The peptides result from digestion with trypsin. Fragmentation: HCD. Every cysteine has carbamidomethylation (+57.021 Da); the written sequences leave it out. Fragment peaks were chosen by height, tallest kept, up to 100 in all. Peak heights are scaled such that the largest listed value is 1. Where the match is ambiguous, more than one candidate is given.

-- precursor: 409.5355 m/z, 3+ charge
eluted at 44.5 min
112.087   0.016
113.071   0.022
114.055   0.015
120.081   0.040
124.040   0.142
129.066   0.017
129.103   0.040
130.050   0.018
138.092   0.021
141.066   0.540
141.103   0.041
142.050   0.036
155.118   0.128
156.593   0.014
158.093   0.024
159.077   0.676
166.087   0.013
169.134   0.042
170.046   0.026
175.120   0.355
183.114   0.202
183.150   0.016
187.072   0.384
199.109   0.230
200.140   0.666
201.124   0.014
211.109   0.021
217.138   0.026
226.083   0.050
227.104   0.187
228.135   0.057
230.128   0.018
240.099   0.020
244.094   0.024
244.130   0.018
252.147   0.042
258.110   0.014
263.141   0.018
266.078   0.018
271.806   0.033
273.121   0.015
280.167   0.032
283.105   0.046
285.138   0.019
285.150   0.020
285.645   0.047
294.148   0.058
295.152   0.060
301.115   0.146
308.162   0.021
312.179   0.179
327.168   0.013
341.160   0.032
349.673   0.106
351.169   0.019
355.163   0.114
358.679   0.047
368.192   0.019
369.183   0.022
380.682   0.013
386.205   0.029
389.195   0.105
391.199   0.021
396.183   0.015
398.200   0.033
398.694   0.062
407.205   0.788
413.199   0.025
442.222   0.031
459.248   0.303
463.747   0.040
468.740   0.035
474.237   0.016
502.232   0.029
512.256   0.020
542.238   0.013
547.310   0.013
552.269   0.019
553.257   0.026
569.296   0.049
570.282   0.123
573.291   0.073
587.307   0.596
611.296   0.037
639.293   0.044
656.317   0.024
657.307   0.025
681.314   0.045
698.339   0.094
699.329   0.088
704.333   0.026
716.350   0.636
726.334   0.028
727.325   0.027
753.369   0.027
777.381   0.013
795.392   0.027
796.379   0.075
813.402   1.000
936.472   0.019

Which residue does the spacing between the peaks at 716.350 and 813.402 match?
Observed 97.052, residue mass 97.053, matched to proline (P).

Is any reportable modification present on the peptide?
No, there is none to report.

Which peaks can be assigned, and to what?
813.40: y6
407.21: y6²⁺
159.08: a2
200.14: int(NL-CO)
716.35: y5
587.31: y4
187.07: b2
175.12: y1
459.25: y3
199.11: int(PE-CO)
227.10: int(PE)
312.18: y2
301.12: b3
570.28: y4-NH3
355.16: int(PEQ)
349.67: y5-H2O²⁺
698.34: y5-H2O
699.33: y5-NH3
796.38: y6-NH3
398.69: y6-NH3²⁺
295.15: y2-NH3
228.14: int(NL)
226.08: int(EN-H2O)
569.30: y4-H2O
358.68: y5²⁺
285.65: y4-NH3²⁺
283.11: b3-H2O
639.29: int(PEQFH)
463.75: y7²⁺
120.08: immonium F
398.20: y6-H2O²⁺
442.22: y3-NH3
502.23: int(PEQF)
795.39: y6-H2O
158.09: y1-NH3
244.09: int(EN)
512.26: y8-NH3²⁺
240.10: int(EQ-H2O)
285.14: int(FH)
230.13: y3²⁺
112.09: immonium R-NH3
273.12: a3
156.59: y2²⁺
258.11: int(EQ)
542.24: int(EQFH)

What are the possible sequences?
{"GENLPEQFHR": "very high"}